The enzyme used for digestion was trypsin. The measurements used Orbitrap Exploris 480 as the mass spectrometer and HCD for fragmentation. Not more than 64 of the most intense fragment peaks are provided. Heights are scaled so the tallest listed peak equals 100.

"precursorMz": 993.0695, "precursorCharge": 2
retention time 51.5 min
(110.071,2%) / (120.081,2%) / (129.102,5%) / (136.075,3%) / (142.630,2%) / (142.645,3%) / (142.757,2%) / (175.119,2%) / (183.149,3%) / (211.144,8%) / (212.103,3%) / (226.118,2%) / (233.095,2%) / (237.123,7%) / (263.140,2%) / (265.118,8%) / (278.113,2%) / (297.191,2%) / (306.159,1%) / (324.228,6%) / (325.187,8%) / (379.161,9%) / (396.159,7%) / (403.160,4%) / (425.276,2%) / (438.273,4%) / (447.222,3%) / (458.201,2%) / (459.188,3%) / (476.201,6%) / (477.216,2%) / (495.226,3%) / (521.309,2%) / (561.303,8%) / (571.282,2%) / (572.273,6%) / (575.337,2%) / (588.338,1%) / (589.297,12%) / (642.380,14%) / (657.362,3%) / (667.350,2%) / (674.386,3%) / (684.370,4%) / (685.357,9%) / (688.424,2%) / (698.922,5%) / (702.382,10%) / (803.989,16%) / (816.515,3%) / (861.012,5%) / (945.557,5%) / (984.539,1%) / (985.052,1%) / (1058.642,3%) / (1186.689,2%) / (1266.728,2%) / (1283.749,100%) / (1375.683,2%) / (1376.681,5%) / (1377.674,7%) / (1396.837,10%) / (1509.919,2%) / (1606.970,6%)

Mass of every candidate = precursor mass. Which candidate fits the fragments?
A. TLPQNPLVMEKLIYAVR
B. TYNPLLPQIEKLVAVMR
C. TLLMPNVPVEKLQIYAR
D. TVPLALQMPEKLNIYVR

Choice B (TYNPLLPQIEKLVAVMR).

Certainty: 0.99
Labelled peaks: imm(Y) (136.075), y1 (175.119), internal PL-CO (183.149), internal PL (211.144), internal NP (212.103), internal PQ (226.118), a2 (237.123), b2 (265.118), internal YN (278.113), y2 (306.159), internal PLL (324.228), internal NPL (325.187), b3 (379.161), internal NPLL (438.273), b4-H2O (458.201), b4-NH3 (459.188), y9-NH3(2+) (521.309), a5 (561.303), b5-H2O (571.282), b5-NH3 (572.273), y5 (575.337), b5 (589.297), y11(2+) (642.380), a6 (674.386), b6-H2O (684.370), b6-NH3 (685.357), y6 (688.424), y12(2+) (698.922), b6 (702.382), y14(2+) (803.989), y7 (816.515), y15(2+) (861.012), y8 (945.557), y9 (1058.642), y10 (1186.689), y11-NH3 (1266.728), y11 (1283.749), y12 (1396.837), y13 (1509.919), y14 (1606.970)